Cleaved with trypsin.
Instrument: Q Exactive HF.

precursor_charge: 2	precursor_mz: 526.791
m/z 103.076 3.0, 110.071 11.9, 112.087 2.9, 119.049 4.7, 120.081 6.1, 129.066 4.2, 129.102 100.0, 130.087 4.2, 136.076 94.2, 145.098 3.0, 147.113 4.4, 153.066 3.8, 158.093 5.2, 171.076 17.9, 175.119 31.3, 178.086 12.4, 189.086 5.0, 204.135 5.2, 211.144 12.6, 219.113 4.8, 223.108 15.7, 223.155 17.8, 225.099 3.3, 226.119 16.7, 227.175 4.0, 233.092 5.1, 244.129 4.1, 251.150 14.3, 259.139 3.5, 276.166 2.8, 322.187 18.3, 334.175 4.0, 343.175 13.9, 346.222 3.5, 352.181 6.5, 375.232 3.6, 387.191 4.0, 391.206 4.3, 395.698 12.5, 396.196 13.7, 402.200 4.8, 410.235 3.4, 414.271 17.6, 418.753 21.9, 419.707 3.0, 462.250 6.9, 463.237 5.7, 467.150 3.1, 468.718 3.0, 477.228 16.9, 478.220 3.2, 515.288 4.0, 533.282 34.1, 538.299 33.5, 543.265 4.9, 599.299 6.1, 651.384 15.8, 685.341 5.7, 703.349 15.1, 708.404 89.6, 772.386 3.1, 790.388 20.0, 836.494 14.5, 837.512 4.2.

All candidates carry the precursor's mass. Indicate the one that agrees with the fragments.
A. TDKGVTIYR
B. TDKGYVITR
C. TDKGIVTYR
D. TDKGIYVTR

Option D. Matched b and y ion counts: 6 for A, 7 for B, 8 for C and 10 for D.

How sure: 99%
Explained peaks: y(1) (175.119), y(2) (276.166), y(3) (375.232), y(4) (538.299), y(5) (651.384), y(6) (708.404), y(7) (836.494), y(7)++ (418.753), b(4) (402.200), b(5) (515.288), y(1)-NH3 (158.093), y(2)-NH3 (259.139), y(7)-NH3++ (410.235), a(2) (189.086), int. GIY (334.175), imm(R-NH3) (112.087), imm(Y) (136.076)